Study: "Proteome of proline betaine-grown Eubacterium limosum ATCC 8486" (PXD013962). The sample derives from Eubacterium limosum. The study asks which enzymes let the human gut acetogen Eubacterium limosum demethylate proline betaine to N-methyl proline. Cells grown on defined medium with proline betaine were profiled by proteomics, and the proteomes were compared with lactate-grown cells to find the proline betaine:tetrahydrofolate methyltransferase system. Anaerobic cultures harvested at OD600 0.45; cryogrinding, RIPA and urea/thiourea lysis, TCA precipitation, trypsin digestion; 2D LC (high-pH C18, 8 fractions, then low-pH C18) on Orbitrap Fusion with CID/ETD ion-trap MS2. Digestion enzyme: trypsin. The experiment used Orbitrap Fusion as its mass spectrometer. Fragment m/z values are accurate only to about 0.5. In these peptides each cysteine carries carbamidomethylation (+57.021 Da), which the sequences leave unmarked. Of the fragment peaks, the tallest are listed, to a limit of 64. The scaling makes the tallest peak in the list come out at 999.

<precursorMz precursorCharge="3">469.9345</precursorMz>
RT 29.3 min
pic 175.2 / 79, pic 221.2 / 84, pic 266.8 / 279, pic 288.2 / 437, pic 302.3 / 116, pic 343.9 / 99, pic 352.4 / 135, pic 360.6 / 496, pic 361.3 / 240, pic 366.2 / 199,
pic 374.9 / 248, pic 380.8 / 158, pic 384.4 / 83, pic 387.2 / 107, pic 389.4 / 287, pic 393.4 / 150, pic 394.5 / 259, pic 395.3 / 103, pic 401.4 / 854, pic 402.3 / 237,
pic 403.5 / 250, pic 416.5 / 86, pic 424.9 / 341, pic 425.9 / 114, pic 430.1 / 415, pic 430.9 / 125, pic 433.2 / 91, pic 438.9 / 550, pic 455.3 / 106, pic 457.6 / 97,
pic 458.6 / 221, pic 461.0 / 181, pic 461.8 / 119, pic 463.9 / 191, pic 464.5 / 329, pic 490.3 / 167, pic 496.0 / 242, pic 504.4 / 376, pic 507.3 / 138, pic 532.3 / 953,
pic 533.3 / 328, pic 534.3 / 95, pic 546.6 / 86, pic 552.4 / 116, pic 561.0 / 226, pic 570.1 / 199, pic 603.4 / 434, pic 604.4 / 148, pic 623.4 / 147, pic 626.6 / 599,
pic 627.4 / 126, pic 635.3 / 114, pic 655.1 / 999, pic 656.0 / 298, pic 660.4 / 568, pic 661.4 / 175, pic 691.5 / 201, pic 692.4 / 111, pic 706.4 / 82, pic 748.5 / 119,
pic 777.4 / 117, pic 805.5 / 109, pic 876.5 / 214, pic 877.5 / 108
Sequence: VGLGHGNLGAMLLR
P(correct): 99%
Theoretical neutral mass: 1406.7816 Da
Bond coverage: 10 of 13
From protein: GGGtGRT protein (B2M23_11425, A0AAC9W3C5)
Residues: 100-113
Protein's organism: Eubacterium limosum
Neutral mass: 1406.782 Da
Residues the ladder does not order: G4-N7
Interpreted peaks:
175.2: y1
288.2: y2
302.3: y5++
374.9: b8++
387.2: y7++
401.4: y3
402.3: y3 isotope
403.5: b9++
438.9: b10++
504.4: b11++
532.3: y4
533.3: y4 isotope
561.0: b12++
570.1: y11++
603.4: y5
604.4: y5 isotope
626.6: y12++
635.3: b7
655.1: y13++
660.4: y6
661.4: y6 isotope
805.5: b9
876.5: b10
877.5: b10 isotope